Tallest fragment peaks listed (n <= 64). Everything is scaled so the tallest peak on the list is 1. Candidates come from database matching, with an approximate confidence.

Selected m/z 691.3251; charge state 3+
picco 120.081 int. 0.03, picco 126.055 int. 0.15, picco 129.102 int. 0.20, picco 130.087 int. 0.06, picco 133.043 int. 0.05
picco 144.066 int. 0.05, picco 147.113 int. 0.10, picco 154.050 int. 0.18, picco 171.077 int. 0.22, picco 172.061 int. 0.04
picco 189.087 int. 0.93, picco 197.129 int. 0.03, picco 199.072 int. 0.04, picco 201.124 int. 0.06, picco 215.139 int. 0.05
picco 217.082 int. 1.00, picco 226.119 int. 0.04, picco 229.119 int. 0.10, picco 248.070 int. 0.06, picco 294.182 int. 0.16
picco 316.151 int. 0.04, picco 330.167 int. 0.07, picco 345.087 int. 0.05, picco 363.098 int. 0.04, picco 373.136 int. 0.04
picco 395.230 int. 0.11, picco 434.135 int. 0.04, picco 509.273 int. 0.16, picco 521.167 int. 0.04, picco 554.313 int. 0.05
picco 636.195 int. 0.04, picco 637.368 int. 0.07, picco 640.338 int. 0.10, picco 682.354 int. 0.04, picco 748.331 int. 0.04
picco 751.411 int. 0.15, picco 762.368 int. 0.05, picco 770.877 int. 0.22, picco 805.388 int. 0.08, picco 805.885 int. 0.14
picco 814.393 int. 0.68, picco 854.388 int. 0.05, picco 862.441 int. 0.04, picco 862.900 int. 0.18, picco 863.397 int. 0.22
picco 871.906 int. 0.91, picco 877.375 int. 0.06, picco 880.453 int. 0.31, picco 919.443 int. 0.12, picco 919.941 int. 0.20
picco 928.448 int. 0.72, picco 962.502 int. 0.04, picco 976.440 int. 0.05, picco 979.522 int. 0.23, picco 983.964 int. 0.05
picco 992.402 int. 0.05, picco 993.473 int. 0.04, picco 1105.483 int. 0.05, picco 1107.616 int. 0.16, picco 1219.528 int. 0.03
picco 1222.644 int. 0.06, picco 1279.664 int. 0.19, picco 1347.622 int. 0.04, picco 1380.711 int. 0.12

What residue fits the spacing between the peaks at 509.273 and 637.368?
The difference is 128.095, which corresponds to lysine (K), residue mass 128.095.

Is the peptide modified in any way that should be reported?
Yes, it has carbamidomethylation on C6.

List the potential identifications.
SELDSC(+57.02)TGDKVENKNTFK (99%)

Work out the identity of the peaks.
120.081 immonium F; 129.102 y1-18; 130.087 y1-17; 133.043 immonium C(cam); 147.113 y1; 189.087 a2; 199.072 b2-18; 201.124 int LD-28; 217.082 b2; 229.119 int LD; 248.070 int SC(+57.02); 294.182 y2; 316.151 int LDS; 330.167 b3; 345.087 int DSC(+57.02)-18; 363.098 int DSC(+57.02); 395.230 y3; 434.135 int C(+57.02)TGD; 509.273 y4; 554.313 y9^2; 637.368 y5; 640.338 y11^2; 682.354 y12-17^2; 751.411 y6; 762.368 y13-17^2; 770.877 y13^2; 805.388 y14-18^2; 805.885 y14-17^2; 814.393 y14^2; 862.441 y7-18; 862.900 y15-18^2; 863.397 y15-18^2 13C; 871.906 y15^2; 880.453 y7; 919.443 y16-18^2; 919.941 y16-17^2; 928.448 y16^2; 962.502 y8-17; 979.522 y8; 983.964 y17-18^2; 1107.616 y9; 1222.644 y10; 1279.664 y11; 1380.711 y12

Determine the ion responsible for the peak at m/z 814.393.
The signal at m/z 814.393 corresponds to y14^2, namely the last 14 residues (SCTGDKVENKNTFK), charge 2+.

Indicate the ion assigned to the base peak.
m/z 217.082 is assigned as b2, that is, the first 2 residues (SE), charge 1+.